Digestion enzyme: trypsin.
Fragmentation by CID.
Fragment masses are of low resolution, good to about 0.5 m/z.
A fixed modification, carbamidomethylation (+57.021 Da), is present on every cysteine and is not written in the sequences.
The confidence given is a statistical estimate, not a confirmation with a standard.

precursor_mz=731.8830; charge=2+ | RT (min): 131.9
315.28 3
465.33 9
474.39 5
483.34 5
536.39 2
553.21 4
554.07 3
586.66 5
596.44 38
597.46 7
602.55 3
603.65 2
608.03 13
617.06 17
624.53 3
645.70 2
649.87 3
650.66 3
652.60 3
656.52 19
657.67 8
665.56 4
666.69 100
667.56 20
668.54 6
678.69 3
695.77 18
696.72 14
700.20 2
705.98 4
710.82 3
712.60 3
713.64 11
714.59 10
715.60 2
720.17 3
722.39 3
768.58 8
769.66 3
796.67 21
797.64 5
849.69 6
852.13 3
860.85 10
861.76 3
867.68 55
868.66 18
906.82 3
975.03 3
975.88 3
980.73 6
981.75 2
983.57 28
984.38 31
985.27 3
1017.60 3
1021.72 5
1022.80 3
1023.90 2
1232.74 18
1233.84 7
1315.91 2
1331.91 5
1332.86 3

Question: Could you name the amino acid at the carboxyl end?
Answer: Leucine or isoleucine, L/I.

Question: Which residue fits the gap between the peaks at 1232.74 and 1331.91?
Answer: gap=99.17; residue=valine (V); residue mass=99.07

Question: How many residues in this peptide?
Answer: 13 residues in total.

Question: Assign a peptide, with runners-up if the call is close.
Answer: WQPAIATVDSYVI, 99%

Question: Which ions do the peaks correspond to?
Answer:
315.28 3 b2
465.33 9 b4-H2O
474.39 5 ?
483.34 5 b4
536.39 2 ?
553.21 4 ?
554.07 3 ?
586.66 5 ?
596.44 38 y5
597.46 7 y5 isotope
602.55 3 ?
603.65 2 ?
608.03 13 ?
617.06 17 ?
624.53 3 ?
645.70 2 ?
649.87 3 ?
650.66 3 ?
652.60 3 ?
656.52 19 ?
657.67 8 ?
665.56 4 ?
666.69 100 ?
667.56 20 b6
668.54 6 b6 isotope
678.69 3 ?
695.77 18 ?
696.72 14 ?
700.20 2 ?
705.98 4 ?
710.82 3 ?
712.60 3 ?
713.64 11 ?
714.59 10 ?
715.60 2 ?
720.17 3 ?
722.39 3 ?
768.58 8 b7
769.66 3 b7 isotope
796.67 21 y7
797.64 5 y7 isotope
849.69 6 ?
852.13 3 ?
860.85 10 ?
861.76 3 ?
867.68 55 y8
868.66 18 y8 isotope
906.82 3 ?
975.03 3 ?
975.88 3 ?
980.73 6 y9
981.75 2 y9 isotope
983.57 28 ?
984.38 31 ?
985.27 3 ?
1017.60 3 ?
1021.72 5 ?
1022.80 3 ?
1023.90 2 ?
1232.74 18 b11
1233.84 7 b11 isotope
1315.91 2 ?
1331.91 5 b12
1332.86 3 b12 isotope